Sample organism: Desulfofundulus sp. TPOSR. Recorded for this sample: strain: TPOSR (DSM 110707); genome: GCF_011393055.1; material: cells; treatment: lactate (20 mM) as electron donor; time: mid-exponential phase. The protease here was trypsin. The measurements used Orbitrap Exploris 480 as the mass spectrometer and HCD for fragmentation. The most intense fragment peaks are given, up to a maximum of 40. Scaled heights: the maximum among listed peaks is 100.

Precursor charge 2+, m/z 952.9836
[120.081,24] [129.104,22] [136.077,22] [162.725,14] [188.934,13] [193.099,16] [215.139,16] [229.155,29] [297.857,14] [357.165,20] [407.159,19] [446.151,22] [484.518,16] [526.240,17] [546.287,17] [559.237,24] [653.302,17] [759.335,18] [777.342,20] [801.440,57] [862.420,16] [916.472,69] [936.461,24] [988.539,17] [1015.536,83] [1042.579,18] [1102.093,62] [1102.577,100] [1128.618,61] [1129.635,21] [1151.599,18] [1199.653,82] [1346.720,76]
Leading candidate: GGDDTLFALVDGVVSFHR (fairly confident)
Molecular formula: C85H129N23O27
Intensity explained: 53%
Backbone bonds with an ion: 8 of 17
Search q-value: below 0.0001
Protein match: Large ribosomal subunit protein bL27 (rpmA, A0A1M6FIC6)
Neutral mass: 1903.953 Da
Explained peaks: imm. F (120.081), int(TL) (215.139), b5 (446.151), y4 (546.287), b6 (559.237), b8-H2O (759.335), b8 (777.342), y7 (801.440), y8 (916.472), y9 (1015.536), y10 (1128.618), y11 (1199.653), y12 (1346.720)